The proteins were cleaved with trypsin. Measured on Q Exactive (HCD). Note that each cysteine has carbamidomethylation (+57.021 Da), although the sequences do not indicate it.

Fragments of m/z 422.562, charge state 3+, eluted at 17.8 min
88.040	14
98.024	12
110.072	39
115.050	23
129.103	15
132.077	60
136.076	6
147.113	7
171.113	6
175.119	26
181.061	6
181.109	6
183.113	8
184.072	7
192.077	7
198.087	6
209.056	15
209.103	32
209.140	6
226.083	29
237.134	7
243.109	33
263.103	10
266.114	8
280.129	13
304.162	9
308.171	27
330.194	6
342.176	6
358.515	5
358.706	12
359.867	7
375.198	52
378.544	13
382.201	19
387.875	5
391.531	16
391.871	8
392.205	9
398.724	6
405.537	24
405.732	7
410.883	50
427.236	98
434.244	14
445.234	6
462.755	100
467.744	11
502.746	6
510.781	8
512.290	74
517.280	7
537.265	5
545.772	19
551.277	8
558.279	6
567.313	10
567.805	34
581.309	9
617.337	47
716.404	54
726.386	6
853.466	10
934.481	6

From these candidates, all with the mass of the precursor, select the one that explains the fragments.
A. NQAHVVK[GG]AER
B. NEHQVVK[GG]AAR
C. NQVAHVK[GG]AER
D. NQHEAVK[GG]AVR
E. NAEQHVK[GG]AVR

C, peptide NQVAHVK[GG]AER. Matched b and y ion counts: 8 for A, 1 for B, 12 for C, 3 for D and 1 for E.

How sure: firm
Fragment ions:
462.755  y7++
427.236  y6++
512.290  y8++
716.404  y5
375.198  y3
617.337  y4
110.072  Imm-H
567.805  y9-NH3++
243.109  b2
209.103  internal-AH
226.083  b2-NH3
308.171  internal-VAH
175.119  y1
358.706  y5++
567.313  y9-H2O++
853.466  y6
304.162  y2
237.134  internal-HV
209.140  internal-HV-CO
171.113  internal-VA
181.109  internal-AH-CO
342.176  b3